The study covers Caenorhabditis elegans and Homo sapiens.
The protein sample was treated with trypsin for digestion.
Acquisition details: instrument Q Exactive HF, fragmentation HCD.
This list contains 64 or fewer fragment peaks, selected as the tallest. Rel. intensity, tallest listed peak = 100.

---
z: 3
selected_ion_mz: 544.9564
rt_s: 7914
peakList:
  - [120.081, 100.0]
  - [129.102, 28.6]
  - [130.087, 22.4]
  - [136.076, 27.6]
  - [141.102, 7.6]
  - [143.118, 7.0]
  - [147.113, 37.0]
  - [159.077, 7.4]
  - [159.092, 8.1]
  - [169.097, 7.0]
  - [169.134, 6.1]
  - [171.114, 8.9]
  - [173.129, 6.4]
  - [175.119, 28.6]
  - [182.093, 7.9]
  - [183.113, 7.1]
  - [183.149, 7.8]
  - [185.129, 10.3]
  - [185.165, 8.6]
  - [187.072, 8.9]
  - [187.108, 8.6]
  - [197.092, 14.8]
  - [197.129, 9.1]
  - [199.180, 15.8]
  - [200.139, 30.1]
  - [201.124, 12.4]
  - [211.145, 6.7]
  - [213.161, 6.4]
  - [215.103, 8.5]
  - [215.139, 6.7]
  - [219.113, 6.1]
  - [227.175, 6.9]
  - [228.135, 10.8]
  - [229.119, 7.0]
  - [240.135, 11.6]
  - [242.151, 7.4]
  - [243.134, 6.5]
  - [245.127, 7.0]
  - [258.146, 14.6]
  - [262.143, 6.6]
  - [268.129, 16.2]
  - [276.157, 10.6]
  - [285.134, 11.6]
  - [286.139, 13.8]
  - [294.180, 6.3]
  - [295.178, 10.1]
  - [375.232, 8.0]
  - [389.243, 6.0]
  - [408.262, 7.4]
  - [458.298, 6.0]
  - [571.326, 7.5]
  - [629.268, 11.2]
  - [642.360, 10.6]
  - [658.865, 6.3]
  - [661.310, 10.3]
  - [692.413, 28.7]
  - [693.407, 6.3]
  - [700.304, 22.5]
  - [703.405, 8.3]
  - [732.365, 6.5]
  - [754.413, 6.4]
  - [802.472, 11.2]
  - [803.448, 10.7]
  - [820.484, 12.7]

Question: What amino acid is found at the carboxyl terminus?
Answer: That is arginine (R).

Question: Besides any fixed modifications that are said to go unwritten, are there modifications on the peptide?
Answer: No.

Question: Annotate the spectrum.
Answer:
120.08  immonium F
175.12  y1
245.13  y2-NH3
285.13  b2
375.23  y3
629.27  b6
692.41  y6
700.30  b7
803.45  y7-NH3

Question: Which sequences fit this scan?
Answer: {"HFSAGEALQFGLLSR": 0.99}

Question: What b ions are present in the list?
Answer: b2, b6 and b7.